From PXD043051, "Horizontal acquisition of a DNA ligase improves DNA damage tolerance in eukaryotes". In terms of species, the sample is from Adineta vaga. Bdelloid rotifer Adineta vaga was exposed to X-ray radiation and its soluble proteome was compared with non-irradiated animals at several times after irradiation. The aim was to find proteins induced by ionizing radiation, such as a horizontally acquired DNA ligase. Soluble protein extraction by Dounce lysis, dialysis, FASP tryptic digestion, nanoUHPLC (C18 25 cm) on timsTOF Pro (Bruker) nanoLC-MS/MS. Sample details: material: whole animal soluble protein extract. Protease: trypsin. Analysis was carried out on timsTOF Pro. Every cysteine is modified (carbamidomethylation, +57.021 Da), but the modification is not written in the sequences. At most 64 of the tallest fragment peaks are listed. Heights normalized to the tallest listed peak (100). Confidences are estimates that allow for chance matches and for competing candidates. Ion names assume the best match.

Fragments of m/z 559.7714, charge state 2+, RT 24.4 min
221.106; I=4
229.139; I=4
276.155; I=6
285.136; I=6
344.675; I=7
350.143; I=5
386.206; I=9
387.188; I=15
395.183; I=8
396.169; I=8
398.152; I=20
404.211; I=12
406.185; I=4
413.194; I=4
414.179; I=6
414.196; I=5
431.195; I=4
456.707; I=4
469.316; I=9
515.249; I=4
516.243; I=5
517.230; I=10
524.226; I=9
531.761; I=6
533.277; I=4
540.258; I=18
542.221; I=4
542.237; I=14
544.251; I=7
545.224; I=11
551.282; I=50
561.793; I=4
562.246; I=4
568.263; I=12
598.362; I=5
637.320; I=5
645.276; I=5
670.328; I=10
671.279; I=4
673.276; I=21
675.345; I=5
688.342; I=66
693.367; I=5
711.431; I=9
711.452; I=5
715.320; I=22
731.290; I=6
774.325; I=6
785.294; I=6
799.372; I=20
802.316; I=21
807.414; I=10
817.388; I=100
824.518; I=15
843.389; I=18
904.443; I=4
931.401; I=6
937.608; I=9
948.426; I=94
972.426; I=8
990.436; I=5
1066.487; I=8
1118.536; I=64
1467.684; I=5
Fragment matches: 276.16: y2 | 404.21: y3 | 551.28: y4 | 688.34: y5 | 344.68: y5 2+ | 817.39: y6 | 948.43: y7 | 431.20: b4 | 568.26: b5 | 715.32: b6 | 843.39: b7 | 972.43: b8 | 386.21: y3-H2O | 387.19: y3-NH3 | 533.28: y4-H2O | 670.33: y5-H2O | 799.37: y6-H2O | 931.40: y7-NH3 | 413.19: b7-H2O 2+ | 540.26: a5 | 1118.54: precursor | 285.14: int(HF) | 396.17: int(EHF-H2O) | 398.15: int(MEH) | 414.18: int(EHF) | 542.24: int(EHFQ)
Best match: GLMEHFQEK - confident
Modified residues: none; Chemical formula: C49H75N13O15S; Monoisotopic mass: 1117.5226 Da; Share of listed intensity explained: 69%; Cleavages seen: 7 of 8; Residues the ladder does not order: G1-L2